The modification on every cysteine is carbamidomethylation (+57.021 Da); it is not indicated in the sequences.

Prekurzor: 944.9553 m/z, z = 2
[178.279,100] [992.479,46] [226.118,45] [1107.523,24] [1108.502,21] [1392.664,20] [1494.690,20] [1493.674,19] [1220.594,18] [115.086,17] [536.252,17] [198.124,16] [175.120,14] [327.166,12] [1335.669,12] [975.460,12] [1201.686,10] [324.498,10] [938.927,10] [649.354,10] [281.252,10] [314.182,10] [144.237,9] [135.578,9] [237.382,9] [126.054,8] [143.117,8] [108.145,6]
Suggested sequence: GLPQTGDLDQNTIETMR (prob. 90%)
Modified residues: none
Bonds covered: 7 of 16
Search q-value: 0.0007
From protein: 72 kDa type IV collagenase (MMP2, P08253)
Position in protein: 82-98
Stretches of unproven order: G1-Q4, G6-D7, Q10-I13, E14-M16
Ions assigned:
m/z 175.120: y1
m/z 536.252: y4
m/z 992.479: y8
m/z 1107.523: y9
m/z 1220.594: y10
m/z 1392.664: y12
m/z 1493.674: y13
m/z 975.460: y8-NH3
m/z 1335.669: b13-H2O
m/z 143.117: a2
m/z 327.166: internal PQT
m/z 1494.690: y13+i

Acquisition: Taxonomy: Homo sapiens. Experimental condition: material: conditioned medium; strain: follower subpopulation. Digest: trypsin. Data were collected with HCD fragmentation on Thermo Orbitrap Fusion Lumos Tribrid.